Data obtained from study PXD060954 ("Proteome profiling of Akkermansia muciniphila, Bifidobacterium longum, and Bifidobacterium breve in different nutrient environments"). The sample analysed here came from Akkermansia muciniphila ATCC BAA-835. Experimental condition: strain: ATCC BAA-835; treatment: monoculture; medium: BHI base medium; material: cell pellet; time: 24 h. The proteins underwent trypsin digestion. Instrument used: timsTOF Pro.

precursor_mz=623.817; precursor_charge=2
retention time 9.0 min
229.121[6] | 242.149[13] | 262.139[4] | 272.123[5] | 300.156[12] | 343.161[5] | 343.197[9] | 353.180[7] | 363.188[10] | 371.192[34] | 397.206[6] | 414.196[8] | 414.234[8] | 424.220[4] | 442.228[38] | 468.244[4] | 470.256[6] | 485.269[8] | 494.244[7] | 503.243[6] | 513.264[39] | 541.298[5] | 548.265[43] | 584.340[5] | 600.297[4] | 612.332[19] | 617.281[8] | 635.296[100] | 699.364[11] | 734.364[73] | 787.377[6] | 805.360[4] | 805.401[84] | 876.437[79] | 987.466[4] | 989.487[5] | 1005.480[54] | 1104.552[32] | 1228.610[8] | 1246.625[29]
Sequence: AAVEAAVSGQTDK, high
PTMs: none
Elemental formula: C51H87N15O21
Calculated mass: 1245.6201 Da
Matched intensity: 91%
Cleavages seen: 9 of 12
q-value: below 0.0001
Source protein: Pyrophosphate--fructose 6-phosphate 1-phosphotransferase (pfp, B2UM45)
Protein positions: 318-330
Organism: Akkermansia muciniphila
What each peak is: 262.14 -> y2; 363.19 -> y3; 548.27 -> y5; 635.30 -> y6; 734.36 -> y7; 805.40 -> y8; 876.44 -> y9; 1005.48 -> y10; 503.24 -> y10 2+; 1104.55 -> y11; 242.15 -> b3; 371.19 -> b4; 442.23 -> b5; 513.26 -> b6; 612.33 -> b7; 699.36 -> b8; 617.28 -> y6-H2O; 987.47 -> y10-H2O; 353.18 -> b4-H2O; 424.22 -> b5-H2O; 343.20 -> a4; 414.23 -> a5; 485.27 -> a6; 584.34 -> a7; 1246.63 -> parent; 272.12 -> int EAA; 300.16 -> int AVE